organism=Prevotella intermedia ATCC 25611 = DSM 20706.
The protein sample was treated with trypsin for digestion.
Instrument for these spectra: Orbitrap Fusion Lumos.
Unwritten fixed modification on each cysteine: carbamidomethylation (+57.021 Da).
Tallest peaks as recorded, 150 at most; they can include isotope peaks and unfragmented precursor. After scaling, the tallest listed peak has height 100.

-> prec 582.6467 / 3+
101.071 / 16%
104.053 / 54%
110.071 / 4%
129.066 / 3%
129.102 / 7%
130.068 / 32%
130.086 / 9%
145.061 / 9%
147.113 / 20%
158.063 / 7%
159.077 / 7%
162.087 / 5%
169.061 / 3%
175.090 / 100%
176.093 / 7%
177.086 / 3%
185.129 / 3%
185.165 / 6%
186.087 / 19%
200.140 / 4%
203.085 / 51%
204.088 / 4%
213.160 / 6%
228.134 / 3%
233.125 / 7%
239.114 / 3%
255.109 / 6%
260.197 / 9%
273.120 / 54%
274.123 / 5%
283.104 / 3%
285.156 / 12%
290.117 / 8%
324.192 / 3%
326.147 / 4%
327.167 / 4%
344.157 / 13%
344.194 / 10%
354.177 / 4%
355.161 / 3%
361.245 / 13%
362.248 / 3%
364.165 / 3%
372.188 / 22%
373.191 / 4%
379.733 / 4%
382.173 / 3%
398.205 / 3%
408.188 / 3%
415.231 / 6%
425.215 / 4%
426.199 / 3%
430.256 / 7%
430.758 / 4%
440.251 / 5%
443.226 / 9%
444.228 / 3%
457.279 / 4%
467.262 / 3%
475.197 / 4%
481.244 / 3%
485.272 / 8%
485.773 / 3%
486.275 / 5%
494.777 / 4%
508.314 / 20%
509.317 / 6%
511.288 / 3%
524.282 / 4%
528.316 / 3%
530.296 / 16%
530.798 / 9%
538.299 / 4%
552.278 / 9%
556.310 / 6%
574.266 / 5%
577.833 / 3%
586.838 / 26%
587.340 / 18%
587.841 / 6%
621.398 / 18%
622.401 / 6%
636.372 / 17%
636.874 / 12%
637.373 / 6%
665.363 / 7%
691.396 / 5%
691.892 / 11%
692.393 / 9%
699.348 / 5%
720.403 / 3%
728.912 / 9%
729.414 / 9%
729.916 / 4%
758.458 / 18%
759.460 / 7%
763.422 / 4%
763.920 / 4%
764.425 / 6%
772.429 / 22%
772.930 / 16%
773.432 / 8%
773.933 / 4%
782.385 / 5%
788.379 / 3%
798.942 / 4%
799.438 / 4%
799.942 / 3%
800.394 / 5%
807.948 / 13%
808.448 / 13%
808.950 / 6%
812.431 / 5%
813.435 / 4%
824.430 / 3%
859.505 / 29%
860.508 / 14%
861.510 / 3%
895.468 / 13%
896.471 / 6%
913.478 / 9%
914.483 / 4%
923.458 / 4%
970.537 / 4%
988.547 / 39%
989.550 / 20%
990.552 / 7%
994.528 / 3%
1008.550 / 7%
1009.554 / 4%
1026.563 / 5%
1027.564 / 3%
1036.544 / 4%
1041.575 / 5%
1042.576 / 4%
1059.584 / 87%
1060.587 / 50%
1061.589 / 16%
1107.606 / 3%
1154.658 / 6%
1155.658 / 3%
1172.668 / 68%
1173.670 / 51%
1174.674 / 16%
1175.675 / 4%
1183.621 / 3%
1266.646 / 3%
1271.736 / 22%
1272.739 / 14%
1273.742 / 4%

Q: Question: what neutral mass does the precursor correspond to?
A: With 1.00728 as the proton mass, (m/z − 1.00728) × 3 = 1744.918 Da.

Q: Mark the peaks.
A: y1+ +K (147.113), y2+ +I (260.197), y3+ +T (361.245), y4+ +F (508.314), y5+ +L (621.398), y6+ +H (758.458), y6++ (379.733), y7+ +T (859.505), y7++ (430.256), y8+ +E (988.547), y8++ (494.777), y9+ +A (1059.584), y9++ (530.296), y10+ +L (1172.668), y10++ (586.838), y11+ +V (1271.736), y11++ (636.372), y13++ +GQ (728.912), y13+++ (486.275), y14++ +S (772.429), y15++ +A (807.948), b2+ +MA (203.085), b3+ +S (290.117), b5+ +GQ (475.197), b6+ +V (574.266), y1-H2O+ (129.102), y1-NH3+ (130.086), y8-H2O+ (970.537), y9-H2O+ (1041.575), y10-H2O+ (1154.658), y10-H2O++ (577.833), y12-H2O++ (691.396), y12-NH3++ (691.892), y13-NH3++ (720.403), y14-H2O++ (763.422), y14-NH3++ (763.920), y15-H2O++ (798.942), a2+ (175.090), int SG (145.061), int AS (159.077), int LA (185.129), int VL-CO (185.165), int GQ (186.087), int QV-CO (200.140), int VL (213.160), int QV (228.134), int TH (239.114), int SGQ-H2O (255.109), int SGQ (273.120), int GQV (285.156), int ASGQ (344.157), int SGQV (372.188), int ETHL (481.244), immonium Q (101.071), immonium M (104.053), immonium H (110.071), a2+ M+1 (176.093), b2+ M+1 (204.088), int SGQ M+1 (274.123), y3+ M+1 (362.248), int SGQV M+1 (373.191), y7++ M+1 (430.758), y4+ M+1 (509.317), y9++ M+1 (530.798), y10++ M+1 (587.340), y10++ M+2 (587.841), y5+ M+1 (622.401), y11++ M+1 (636.874), y11++ M+2 (637.373), y12-NH3++ M+1 (692.393), y13++ M+1 (729.414), y13++ M+2 (729.916), y6+ M+1 (759.460), y14-NH3++ M+1 (764.425), y14++ M+1 (772.930), y14++ M+2 (773.432), y14++ M+3 (773.933), y15-H2O++ M+1 (799.438), y15-H2O++ M+2 (799.942), y15++ M+1 (808.448), y15++ M+2 (808.950), y7+ M+1 (860.508), y7+ M+2 (861.510), y8+ M+1 (989.550), y8+ M+2 (990.552), y9-H2O+ M+1 (1042.576), y9+ M+1 (1060.587), y9+ M+2 (1061.589), y10-H2O+ M+1 (1155.658), y10+ M+1 (1173.670), y10+ M+2 (1174.674), y10+ M+3 (1175.675), y11+ M+1 (1272.739), y11+ M+2 (1273.742)

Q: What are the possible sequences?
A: MASGQVLAETHLFTIK, confident